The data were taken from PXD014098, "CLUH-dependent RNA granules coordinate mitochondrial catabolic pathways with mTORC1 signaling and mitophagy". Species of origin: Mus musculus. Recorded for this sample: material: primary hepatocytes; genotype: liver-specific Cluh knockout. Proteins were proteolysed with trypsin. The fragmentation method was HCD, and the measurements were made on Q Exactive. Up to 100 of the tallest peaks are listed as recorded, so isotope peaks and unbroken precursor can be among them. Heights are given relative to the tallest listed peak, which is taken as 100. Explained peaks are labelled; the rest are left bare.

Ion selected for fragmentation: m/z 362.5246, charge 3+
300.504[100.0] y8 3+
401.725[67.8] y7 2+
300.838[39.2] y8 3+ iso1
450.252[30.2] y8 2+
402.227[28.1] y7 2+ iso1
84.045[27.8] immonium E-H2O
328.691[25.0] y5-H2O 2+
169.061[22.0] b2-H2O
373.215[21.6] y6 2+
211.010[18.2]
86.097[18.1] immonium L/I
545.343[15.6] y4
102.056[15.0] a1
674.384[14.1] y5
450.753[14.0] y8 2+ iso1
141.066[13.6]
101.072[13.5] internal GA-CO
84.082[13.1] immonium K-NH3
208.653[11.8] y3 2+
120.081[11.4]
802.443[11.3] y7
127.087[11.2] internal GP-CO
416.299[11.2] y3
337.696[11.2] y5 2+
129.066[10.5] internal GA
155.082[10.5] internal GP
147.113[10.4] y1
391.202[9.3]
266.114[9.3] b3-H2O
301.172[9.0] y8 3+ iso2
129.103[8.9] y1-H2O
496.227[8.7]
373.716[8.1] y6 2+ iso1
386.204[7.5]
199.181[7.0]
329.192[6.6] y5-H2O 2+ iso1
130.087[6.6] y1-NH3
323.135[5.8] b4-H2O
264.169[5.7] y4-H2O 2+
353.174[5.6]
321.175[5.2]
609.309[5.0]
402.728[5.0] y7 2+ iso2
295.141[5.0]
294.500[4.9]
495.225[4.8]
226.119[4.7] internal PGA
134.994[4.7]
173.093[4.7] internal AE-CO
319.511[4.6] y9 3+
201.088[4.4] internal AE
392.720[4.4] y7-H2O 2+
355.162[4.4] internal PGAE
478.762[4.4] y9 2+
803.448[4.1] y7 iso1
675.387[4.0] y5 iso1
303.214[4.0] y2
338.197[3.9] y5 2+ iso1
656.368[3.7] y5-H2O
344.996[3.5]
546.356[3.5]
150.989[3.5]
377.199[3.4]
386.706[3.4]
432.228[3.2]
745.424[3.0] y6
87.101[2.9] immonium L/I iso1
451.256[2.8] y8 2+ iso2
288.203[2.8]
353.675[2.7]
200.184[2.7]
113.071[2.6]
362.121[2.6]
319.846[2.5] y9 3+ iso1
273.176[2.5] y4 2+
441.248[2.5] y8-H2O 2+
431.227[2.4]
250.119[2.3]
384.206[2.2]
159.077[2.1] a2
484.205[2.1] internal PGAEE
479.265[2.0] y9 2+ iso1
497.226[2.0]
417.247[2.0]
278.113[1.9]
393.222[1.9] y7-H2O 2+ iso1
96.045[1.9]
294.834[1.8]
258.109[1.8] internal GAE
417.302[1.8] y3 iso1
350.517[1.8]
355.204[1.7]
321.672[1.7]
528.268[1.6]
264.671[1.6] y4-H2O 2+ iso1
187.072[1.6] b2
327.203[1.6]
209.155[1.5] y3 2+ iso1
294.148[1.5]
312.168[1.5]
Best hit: EGPGAEELRK
P(correct): 0.99
Precursor mass error: +0.6 ppm
Backbone bonds with an ion: 9 of 9
Species: Mus musculus
Precursor neutral mass: 1084.552 Da